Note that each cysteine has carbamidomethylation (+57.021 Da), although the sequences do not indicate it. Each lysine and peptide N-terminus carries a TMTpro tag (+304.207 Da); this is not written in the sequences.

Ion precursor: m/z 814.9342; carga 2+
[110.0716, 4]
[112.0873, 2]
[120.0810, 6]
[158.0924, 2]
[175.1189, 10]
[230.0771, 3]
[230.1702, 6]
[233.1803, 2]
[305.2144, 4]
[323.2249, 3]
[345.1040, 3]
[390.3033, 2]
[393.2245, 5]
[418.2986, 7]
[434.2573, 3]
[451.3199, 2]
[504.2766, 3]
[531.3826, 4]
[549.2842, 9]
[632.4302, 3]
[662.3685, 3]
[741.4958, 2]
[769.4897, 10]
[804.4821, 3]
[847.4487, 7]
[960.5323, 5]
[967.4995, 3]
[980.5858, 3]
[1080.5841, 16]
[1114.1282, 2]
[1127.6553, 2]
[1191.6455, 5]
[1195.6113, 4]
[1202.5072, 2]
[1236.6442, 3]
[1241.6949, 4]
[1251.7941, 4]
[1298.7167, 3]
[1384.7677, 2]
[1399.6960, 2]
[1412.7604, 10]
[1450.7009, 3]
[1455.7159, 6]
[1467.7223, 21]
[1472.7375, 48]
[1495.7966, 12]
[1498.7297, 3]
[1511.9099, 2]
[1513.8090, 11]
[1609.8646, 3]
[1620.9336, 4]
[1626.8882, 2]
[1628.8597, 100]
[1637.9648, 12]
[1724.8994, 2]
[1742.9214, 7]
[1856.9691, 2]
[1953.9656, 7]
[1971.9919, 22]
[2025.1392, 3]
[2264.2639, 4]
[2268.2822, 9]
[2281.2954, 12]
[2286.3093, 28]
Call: EDIGQLFEFAR (confidence 0.99)
PTMs: only the fixed ones | Precursor mass error: +0.5 ppm | Cleavages seen: 7 of 10 | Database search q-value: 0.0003 | Protein's organism: Python bivittatus | Order taken from the database: G4-Q5, F7-E8, F9-A10
Marked peaks: imm(R-NH3) at 112.0873 | imm(F) at 120.0810 | y1-NH3 at 158.0924 | y1 at 175.1189 | intact tag at 305.2144 | y3 at 393.2245 | b1 at 434.2573 | b2 at 549.2842 | b3 at 662.3685 | b5 at 847.4487 | b6 at 960.5323 | y8 at 967.4995 | y9 at 1080.5841 | y10 at 1195.6113 | b8 at 1236.6442 | p at 1628.8597

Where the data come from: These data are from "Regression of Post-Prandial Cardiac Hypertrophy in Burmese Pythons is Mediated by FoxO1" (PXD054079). Sampled organism(s): Python bivittatus. Experimental condition: material: heart ventricle tissue; mixed: pooled feeding timepoints (TMT multiplex). The peptides result from digestion with trypsin. Mass spectrometer: Q Exactive HF-X. Fragments with a clear isotope pattern were recalculated as singly charged ions.